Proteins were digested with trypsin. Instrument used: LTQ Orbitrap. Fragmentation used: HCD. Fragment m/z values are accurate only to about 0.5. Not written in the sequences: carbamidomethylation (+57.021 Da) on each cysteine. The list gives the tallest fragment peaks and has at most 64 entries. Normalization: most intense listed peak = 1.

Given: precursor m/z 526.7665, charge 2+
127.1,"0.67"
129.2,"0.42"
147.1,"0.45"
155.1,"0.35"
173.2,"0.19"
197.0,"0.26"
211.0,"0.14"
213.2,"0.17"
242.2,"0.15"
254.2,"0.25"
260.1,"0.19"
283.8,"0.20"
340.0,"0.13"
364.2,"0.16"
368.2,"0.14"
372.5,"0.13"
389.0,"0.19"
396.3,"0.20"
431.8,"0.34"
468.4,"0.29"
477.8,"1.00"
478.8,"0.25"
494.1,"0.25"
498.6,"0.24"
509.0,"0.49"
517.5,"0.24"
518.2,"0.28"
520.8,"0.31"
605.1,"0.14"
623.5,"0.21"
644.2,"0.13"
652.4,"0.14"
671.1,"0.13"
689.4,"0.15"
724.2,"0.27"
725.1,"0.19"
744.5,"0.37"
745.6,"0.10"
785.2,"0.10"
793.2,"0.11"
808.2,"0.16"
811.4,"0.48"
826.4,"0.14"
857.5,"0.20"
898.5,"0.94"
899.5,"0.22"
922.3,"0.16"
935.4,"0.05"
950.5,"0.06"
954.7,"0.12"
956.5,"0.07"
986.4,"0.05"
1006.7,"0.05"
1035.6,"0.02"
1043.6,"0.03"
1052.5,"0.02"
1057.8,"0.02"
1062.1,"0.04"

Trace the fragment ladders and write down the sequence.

With m/z 526.7665 and charge 2+, the precursor has a neutral mass of 1051.518 Da.

From a start of water plus a proton (19.018), the y ions read from the C-terminal end:
y1 147.1: +128.1 = K/Q
y2 260.1: +113.0 = L/I
y4 494.1: +234.0 = a gap (could be A + Y, or F + S, or H + P, or M(+15.99) + S, in either order)
y5 623.5: +129.4 = E
y6 724.2: +100.7 = T
y7 811.4: +87.2 = S
y8 898.5: +87.1 = S
MH+ - last y ion: 154.0 = a gap (could be G + P, in either order)

b series, read from the N-terminus, beginning at a proton (1.007):
b2 155.1: +154.1 = a gap (could be G + P, in either order)
b? 793.2: +638.1 = a gap that this step does not resolve
(MH+ - H2O) less the final b ion: 241.3 = a gap (could be K/Q + L/I, in either order)

Result: <154.1>SSTE<234.0>L(K/Q), incomplete where a mass is shown. Read L as L or I.

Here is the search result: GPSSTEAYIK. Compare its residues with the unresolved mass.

Gap 154.1 -> GP (154.074)
Gap 234.0 -> AY (234.100)
Calculated mass 1051.519 Da; observed 1051.518 Da.

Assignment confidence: almost certain
Assignments:
147.1  y1 +K
260.1  y2 +I
494.1  y4 +AY
623.5  y5 +E
724.2  y6 +T
811.4  y7 +S
898.5  y8 +S
498.6  y9^2 +P
155.1  b2 +GP
793.2  b8
129.2  y1-H2O
127.1  a2
242.2  b3 or y2-H2O
899.5  y8 13C